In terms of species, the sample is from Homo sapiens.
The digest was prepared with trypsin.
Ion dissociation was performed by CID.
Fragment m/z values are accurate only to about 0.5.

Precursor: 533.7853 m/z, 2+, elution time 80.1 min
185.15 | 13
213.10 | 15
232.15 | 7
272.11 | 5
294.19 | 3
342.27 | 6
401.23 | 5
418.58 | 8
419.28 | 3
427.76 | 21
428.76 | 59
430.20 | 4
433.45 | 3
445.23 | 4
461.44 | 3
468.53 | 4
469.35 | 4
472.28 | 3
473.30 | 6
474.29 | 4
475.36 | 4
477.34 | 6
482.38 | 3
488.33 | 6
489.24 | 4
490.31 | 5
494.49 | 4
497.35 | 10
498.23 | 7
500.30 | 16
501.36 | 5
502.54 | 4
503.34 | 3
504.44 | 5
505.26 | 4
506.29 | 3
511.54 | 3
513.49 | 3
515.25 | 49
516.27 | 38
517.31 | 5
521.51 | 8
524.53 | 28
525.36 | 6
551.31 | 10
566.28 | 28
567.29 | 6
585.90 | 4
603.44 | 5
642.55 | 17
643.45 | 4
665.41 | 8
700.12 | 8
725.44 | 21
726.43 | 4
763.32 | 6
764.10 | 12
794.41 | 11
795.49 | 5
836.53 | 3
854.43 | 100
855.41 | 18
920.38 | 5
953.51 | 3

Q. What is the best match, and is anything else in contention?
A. LVEC[Propionamide]GSLFK (90%)

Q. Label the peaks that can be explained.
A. 185.15 a2; 213.10 b2; 294.19 y2; 342.27 b3; 427.76 y7++; 551.31 y5; 725.44 y6; 726.43 y6 iso1; 854.43 y7; 855.41 y7 iso1; 920.38 b8; 953.51 y8

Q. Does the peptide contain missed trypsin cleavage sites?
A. Zero.

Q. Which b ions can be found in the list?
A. b2, b3 and b8.